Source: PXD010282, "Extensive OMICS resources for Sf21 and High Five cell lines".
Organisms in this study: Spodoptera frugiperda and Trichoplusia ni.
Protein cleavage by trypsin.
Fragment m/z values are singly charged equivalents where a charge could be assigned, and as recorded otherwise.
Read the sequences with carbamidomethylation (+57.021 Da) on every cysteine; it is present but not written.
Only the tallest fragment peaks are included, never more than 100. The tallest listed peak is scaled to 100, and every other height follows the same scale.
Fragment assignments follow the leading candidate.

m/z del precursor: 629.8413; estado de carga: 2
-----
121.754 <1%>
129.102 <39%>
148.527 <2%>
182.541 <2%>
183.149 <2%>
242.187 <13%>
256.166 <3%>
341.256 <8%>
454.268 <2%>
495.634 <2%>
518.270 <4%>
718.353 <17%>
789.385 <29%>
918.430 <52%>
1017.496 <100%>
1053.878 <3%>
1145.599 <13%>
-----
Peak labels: b2 = 242.187 | b3 = 341.256 | y4 = 518.270 | y6 = 718.353 | y7 = 789.385 | y8 = 918.430 | y9 = 1017.496 | y10 = 1145.599
ID: LKVEAAEQNTR (99%)
Precursor mass error: +0.3 ppm | Matched intensity: 81% | Backbone bonds with an ion: 6 of 10 | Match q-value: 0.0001 | Measured neutral mass: 1257.668 Da